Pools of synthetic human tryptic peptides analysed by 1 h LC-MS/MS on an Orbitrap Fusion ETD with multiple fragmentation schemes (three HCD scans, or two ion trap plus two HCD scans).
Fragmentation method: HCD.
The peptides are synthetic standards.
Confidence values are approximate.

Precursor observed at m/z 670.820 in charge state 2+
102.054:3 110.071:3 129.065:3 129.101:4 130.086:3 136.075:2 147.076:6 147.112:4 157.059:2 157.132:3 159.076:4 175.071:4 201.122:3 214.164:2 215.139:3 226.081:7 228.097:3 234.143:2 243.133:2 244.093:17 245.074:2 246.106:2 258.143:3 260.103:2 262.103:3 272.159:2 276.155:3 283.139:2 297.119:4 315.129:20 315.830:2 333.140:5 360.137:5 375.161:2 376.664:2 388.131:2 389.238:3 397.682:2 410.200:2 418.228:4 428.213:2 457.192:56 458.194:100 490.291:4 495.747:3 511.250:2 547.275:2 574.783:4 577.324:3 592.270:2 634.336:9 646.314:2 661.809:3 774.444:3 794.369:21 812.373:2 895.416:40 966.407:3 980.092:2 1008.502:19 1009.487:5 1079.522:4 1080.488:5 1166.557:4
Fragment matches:
147.112,y(1) +K
276.155,y(2) +E
389.238,y(3) +L
490.291,y(4) +T
577.324,y(5) +S
634.336,y(6) +G
794.369,y(7) +C[Carbamidomethyl]
397.682,y(7)++
895.416,y(8) +T
1008.502,y(9) +L
1079.522,y(10) +A
1166.557,y(11) +S
175.071,b(2) +SS
262.103,b(3) +S
333.140,b(4) +A
547.275,b(6) +LT
129.101,y(1)-H2O
130.086,y(1)-NH3
258.143,y(2)-H2O
495.747,y(9)-H2O++
574.783,y(11)-H2O++
157.059,b(2)-H2O
244.093,b(3)-H2O
315.129,b(4)-H2O
428.213,b(5)-H2O
147.076,a(2)
661.809,precursor-H2O++
159.076,int(SA)
215.139,int(LT)
228.097,int(SSA-H2O)
243.133,int(LE)
246.106,int(SSA)
272.159,int(SAL)
102.054,immonium E
Candidates, best first:
  SSSALTC[Carbamidomethyl]GSTLEK, probability 99%
Mods: carbamidomethylation on C7 | Formula: C53H93N15O23S | Calculated mass: 1339.6289 Da | Intensity explained: 47% | Order not shown by the fragments: none